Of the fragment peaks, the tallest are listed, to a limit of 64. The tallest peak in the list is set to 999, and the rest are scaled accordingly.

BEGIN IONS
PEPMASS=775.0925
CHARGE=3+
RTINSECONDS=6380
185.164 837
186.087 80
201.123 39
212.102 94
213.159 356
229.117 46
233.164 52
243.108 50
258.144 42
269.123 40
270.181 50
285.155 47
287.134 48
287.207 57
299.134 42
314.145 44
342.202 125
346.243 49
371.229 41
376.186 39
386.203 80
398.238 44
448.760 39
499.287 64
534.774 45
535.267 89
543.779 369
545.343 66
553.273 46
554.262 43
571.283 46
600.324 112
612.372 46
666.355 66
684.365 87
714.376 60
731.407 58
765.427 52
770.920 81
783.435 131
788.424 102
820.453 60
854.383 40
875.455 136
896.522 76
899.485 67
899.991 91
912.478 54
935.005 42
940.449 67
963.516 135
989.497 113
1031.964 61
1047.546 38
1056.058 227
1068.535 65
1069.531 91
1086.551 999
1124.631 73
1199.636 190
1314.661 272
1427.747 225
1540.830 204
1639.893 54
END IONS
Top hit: LVGQGASAVLLDLPNSGGEAQAKK (99%)
PTMs: none
Molecular formula: C100H171N29O34
Calculated monoisotopic mass: 2322.2543 Da
Precursor error: +0.6 ppm
Intensity explained: 90%
Cleavages seen: 17 of 23
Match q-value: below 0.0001
Organism: Homo sapiens
Observed mass: 2322.256 Da
Order not shown by the fragments: L1-V2, S7-A8, G18-E19, A20-Q21, A22-K24
Annotated peaks: {"185.164": "a2+", "186.087": "internal GQ", "201.123": "internal LD-CO", "212.102": "internal PN", "213.159": "b2+", "229.117": "internal LD", "243.108": "internal GQG", "258.144": "internal SAV", "270.181": "b3+", "285.155": "internal VGQ", "287.134": "internal GASA", "299.134": "internal PNS", "314.145": "internal GQGA", "342.202": "internal LLD", "346.243": "y3+", "371.229": "internal SAVL", "386.203": "y8-NH3++", "398.238": "b4+", "534.774": "y11-H2O++", "535.267": "y11-NH3++", "543.779": "y11++", "545.343": "y5+", "600.324": "y12++", "666.355": "b8-H2O+", "684.365": "b8+", "714.376": "y14++", "731.407": "y7+", "765.427": "b9-H2O+", "770.920": "y15++", "783.435": "b9+", "788.424": "y8+", "820.453": "y16++", "875.455": "y9+", "896.522": "b10+", "899.485": "y18++", "899.991": "y18++ iso1", "935.005": "y19++", "963.516": "y20++", "989.497": "y10+", "1047.546": "y22-NH3++", "1056.058": "y22++", "1068.535": "y11-H2O+", "1069.531": "y11-NH3+", "1086.551": "y11+", "1124.631": "b12+", "1199.636": "y12+", "1314.661": "y13+", "1427.747": "y14+", "1540.830": "y15+", "1639.893": "y16+"}

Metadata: Species listed for the study: Homo sapiens and Mus musculus. Enzyme: trypsin. Measured on Q Exactive.